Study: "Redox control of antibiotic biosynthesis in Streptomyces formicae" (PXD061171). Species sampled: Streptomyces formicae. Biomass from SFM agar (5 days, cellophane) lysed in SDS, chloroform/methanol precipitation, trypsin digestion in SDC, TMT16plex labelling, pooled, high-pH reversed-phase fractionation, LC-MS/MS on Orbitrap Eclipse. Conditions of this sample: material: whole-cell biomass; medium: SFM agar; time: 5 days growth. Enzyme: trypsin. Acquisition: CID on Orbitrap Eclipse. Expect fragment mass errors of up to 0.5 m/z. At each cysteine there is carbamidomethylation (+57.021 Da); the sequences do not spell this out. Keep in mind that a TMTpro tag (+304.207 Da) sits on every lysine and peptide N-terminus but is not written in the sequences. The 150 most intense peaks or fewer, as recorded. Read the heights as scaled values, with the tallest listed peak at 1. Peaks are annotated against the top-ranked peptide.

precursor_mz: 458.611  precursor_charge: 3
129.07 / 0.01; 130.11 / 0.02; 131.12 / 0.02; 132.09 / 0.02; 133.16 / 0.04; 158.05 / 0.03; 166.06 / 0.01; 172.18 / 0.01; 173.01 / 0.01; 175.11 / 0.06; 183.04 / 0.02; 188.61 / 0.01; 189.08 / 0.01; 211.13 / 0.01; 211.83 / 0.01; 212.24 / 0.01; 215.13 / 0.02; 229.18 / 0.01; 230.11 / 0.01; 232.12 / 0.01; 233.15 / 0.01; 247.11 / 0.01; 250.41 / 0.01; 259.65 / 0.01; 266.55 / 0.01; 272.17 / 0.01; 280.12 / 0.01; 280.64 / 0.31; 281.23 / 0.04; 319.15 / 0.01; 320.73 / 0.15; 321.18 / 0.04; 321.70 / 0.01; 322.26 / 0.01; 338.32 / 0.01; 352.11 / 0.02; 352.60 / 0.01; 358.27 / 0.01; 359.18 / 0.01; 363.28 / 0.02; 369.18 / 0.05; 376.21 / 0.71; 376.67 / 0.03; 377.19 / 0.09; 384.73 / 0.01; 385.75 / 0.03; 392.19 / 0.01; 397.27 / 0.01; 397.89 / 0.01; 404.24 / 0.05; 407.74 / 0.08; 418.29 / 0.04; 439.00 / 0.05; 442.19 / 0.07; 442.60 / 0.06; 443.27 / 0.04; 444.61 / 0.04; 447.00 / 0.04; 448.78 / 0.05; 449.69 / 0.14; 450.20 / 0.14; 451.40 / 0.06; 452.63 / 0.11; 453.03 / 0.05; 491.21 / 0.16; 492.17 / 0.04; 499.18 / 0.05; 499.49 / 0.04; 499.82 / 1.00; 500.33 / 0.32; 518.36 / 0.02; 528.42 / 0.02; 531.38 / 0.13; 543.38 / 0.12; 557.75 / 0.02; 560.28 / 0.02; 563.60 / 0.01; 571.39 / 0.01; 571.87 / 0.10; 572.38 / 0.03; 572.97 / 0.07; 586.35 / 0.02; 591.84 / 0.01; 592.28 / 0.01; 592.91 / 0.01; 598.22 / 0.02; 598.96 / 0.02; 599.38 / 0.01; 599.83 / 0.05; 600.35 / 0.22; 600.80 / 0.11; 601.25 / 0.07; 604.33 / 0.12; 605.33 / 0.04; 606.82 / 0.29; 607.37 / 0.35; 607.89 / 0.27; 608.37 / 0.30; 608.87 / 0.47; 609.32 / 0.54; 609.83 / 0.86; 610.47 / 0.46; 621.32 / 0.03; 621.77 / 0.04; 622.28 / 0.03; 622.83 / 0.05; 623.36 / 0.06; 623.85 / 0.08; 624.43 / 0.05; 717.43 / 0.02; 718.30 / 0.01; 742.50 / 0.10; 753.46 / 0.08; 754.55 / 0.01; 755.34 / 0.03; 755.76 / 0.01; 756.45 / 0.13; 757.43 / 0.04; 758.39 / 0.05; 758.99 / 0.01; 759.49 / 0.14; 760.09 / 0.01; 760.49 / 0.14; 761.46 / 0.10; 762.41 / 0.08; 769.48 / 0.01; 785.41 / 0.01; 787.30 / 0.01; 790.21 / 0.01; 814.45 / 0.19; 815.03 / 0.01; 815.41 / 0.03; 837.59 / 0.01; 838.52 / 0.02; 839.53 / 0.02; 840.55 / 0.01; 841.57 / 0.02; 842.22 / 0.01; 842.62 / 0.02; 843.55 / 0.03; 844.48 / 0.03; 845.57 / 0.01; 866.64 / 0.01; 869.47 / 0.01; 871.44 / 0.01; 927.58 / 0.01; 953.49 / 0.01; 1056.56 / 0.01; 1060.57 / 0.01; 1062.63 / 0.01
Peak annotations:
y(1): 175.11
b(2)++: 280.64
y(4): 376.21
b(1): 404.24
y(8)++: 407.74
precursor-H2O+++: 452.63
y(5): 491.21
y(5) isotope: 492.17
b(6)++: 499.82
b(7)++: 528.42
b(2)-NH3: 543.38
b(2): 560.28
b(8)++: 571.87
b(9)++: 600.35
y(6): 604.33
y(6) isotope: 605.33
a(4): 742.50
b(4)-NH3: 753.46
b(4)-NH3 isotope: 754.55
y(8): 814.45
Best hit: VRPLLDGSGR - secure, 99%
Formula: C53[13C]7H105N17[15N]2O17 | Monoisotopic mass: 1372.8111 Da | Cleavages seen: 8 of 9 | From protein: Putative secreted protein (KY5_0310c, A0A291Q1F6) | Location: 476-485 | Neutral mass: 1372.811 Da | Stretches of unproven order: P3-L4